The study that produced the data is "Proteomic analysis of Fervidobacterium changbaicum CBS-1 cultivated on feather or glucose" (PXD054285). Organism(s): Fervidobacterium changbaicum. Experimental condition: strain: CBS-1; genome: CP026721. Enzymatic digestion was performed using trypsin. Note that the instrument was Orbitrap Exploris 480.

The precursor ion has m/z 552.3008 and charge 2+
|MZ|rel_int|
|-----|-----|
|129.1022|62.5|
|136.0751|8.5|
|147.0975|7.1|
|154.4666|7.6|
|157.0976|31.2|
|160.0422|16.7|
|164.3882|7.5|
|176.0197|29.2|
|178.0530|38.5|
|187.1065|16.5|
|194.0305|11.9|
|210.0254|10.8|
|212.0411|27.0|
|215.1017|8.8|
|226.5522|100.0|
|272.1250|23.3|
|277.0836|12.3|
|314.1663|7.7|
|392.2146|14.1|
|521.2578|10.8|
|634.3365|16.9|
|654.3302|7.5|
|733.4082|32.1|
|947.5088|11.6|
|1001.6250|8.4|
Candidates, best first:
* GVDVVIESTGK (99%)
Modified residues: none
Theoretical neutral mass: 1102.5870 Da
Intensity explained: 43%
Observed mass: 1102.587 Da
Termini: one end was not made by the enzyme
Order not shown by the fragments: G1-V2, S8-K11
Assigned peaks: 129.1022 (a2), 157.0976 (b2), 187.1065 (y2-NH3), 215.1017 (internal VD), 272.1250 (b3), 392.2146 (y4), 521.2578 (y5), 634.3365 (y6), 733.4082 (y7), 947.5088 (y9)